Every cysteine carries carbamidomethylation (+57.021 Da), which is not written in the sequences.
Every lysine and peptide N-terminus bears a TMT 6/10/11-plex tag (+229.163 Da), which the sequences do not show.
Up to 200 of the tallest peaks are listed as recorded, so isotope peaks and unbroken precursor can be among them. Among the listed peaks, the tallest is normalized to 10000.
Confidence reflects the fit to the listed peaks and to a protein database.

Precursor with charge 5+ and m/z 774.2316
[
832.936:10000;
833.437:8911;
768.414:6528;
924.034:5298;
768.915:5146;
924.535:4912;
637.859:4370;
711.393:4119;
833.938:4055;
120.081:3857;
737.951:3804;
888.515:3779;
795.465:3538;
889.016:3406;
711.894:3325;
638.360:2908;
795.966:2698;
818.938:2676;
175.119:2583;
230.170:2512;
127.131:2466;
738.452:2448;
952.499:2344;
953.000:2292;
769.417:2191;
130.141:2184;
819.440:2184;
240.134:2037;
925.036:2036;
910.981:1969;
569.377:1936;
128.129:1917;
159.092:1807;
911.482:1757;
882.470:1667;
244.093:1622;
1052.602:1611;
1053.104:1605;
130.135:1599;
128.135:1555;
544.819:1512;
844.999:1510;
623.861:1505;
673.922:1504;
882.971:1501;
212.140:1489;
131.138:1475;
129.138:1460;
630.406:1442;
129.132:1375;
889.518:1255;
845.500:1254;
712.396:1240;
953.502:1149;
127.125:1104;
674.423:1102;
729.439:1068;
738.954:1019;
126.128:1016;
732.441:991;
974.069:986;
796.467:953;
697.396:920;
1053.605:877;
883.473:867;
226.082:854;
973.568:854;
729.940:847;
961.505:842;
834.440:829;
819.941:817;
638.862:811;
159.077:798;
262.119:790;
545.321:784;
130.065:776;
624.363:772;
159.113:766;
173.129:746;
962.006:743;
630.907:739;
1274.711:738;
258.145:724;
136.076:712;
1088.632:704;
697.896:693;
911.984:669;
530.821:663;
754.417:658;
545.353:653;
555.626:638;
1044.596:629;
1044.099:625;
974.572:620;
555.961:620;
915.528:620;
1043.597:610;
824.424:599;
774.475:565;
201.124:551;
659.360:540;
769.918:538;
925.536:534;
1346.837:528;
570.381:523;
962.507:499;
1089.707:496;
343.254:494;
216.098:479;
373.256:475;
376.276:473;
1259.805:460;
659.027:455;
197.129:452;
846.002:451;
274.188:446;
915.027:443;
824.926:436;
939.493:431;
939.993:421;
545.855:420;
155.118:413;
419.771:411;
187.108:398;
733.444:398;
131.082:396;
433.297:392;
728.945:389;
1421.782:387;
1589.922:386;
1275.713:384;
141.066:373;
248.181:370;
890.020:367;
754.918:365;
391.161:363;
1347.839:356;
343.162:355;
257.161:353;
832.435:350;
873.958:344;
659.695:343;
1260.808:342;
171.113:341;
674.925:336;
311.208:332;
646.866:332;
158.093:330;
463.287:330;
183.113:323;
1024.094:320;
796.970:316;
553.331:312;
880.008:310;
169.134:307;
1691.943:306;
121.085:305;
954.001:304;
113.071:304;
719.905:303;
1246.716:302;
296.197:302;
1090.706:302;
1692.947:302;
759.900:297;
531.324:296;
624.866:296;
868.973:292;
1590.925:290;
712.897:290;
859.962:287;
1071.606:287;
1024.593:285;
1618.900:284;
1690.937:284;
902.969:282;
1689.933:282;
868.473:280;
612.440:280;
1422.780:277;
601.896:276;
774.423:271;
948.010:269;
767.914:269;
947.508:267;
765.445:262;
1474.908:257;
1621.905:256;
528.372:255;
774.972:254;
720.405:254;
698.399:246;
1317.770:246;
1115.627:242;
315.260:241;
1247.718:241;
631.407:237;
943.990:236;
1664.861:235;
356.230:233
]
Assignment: ILRPESYWFNEVGTVASVDQSGIKYPVVVR 0.99
Modifications: only the fixed ones | Matched intensity: 87% | Bond coverage: 26 of 29 | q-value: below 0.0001 | Source protein: Photosystem I reaction center subunit IV (psaE, Q31NL7) | Protein positions: 11-40 | Organism: Synechococcus elongatus | Precursor neutral mass: 3866.122 Da | Residues whose order the peaks leave open: L2-R3, P4-E5, P26-V27
Labelled peaks: imm(F) at 120.081, imm(F) isotope at 121.085, reporter at 126.128, reporter at 127.125, reporter at 127.131, reporter at 128.129, reporter at 128.135, reporter at 129.132, reporter at 129.138, reporter at 130.135, reporter at 130.141, int(GT-28) at 131.082, reporter at 131.138, imm(Y) at 136.076, int(GT-18) at 141.066, y1-17 at 158.093, int(GT) at 159.077, imm(W) at 159.092, int(SV-28) at 159.113, int(PV-28) at 169.134, int(VA) at 171.113, int(TV-28) at 173.129, y1 at 175.119, int(TV-18) at 183.113, int(SV) at 187.108, int(PV) at 197.129, int(TV) at 201.124, int(QS) at 216.098, int(NE-18) at 226.082, intact tag at 230.170, int(VGT-18) at 240.134, int(NE) at 244.093, y2-17 at 257.161, int(VGT) at 258.145, int(FN) at 262.119, y2 at 274.188, int(PVV) at 296.197, a1 at 315.260, int(NEV) at 343.162, b1 at 343.254, y3-17 at 356.230, y3 at 373.256, int(FNE) at 391.161, b5^2 at 419.771, b6^2 at 463.287, int(GIK) at 528.372, b7^2 at 544.819, b7^2 isotope at 545.321, y7^2 at 545.353, y7^2 isotope at 545.855, y5 at 569.377, y5 isotope at 570.381, y8^2 at 601.896, b3 at 612.440, y9^2 at 630.406, y9^2 isotope at 630.907, y9^2 2nd isotope at 631.407, b8^2 at 637.859, b8^2 isotope at 638.360, b8^2 2nd isotope at 638.862, y10^2 at 673.922, y10^2 isotope at 674.423, y10^2 2nd isotope at 674.925, b9^2 at 711.393, b9^2 isotope at 711.894, b9^2 2nd isotope at 712.396, b9^2 3rd isotope at 712.897, y11-18^2 at 728.945, y11-17^2 at 729.439, y11-17^2 isotope at 729.940, y6 at 732.441, y6 isotope at 733.444, y11^2 at 737.951, y11^2 isotope at 738.452, y11^2 2nd isotope at 738.954, b10-17^2 at 759.900, b10^2 at 768.414, b10^2 isotope at 768.915, b10^2 2nd isotope at 769.417, b10^2 3rd isotope at 769.918, y12^2 at 795.465, y12^2 isotope at 795.966, y12^2 2nd isotope at 796.467, y12^2 3rd isotope at 796.970, b11-17^2 at 824.424, b11-17^2 isotope at 824.926, b11^2 at 832.936, b11^2 isotope at 833.437, b11^2 2nd isotope at 833.938, b11^2 3rd isotope at 834.440, y13^2 at 844.999, y13^2 isotope at 845.500, y13^2 2nd isotope at 846.002, b12-17^2 at 873.958, y14-17^2 at 880.008, b12^2 at 882.470, b12^2 isotope at 882.971, b12^2 2nd isotope at 883.473, y14^2 at 888.515, y14^2 isotope at 889.016, y14^2 2nd isotope at 889.518, y14^2 3rd isotope at 890.020, b13^2 at 910.981, b13^2 isotope at 911.482, b13^2 2nd isotope at 911.984, y15-18^2 at 915.027, y15-17^2 at 915.528, y15^2 at 924.034, y15^2 isotope at 924.535, y15^2 2nd isotope at 925.036, y15^2 3rd isotope at 925.536, b14-18^2 at 952.499, b14-18^2 isotope at 953.000, b14-18^2 2nd isotope at 953.502, b14-18^2 3rd isotope at 954.001, b14^2 at 961.505, b14^2 isotope at 962.006, b14^2 2nd isotope at 962.507, y16^2 at 973.568, y16^2 isotope at 974.069, y16^2 2nd isotope at 974.572, y17^2 at 1024.094, y17^2 isotope at 1024.593, y18-18^2 at 1043.597, y18-18^2 isotope at 1044.099, y18-18^2 2nd isotope at 1044.596, y18^2 at 1052.602, y18^2 isotope at 1053.104, y18^2 2nd isotope at 1053.605, b7-17 at 1071.606, b7 at 1088.632, y7 at 1089.707, y7 isotope at 1090.706, a8 at 1246.716, a8 isotope at 1247.718, y9 at 1259.805, y9 isotope at 1260.808, b8 at 1274.711, b8 isotope at 1275.713, y10 at 1346.837, y10 isotope at 1347.839, b9 at 1421.782, b9 isotope at 1422.780, y11 at 1474.908, y12 at 1589.922, y12 isotope at 1590.925, b11 at 1664.861

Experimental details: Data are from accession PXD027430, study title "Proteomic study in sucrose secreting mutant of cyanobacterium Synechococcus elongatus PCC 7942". Organism(s): Synechococcus elongatus PCC 7942 = FACHB-805. Sample details: strain: PCC 7942. Proteins were subjected to digestion with trypsin. The instrument was Q Exactive HF.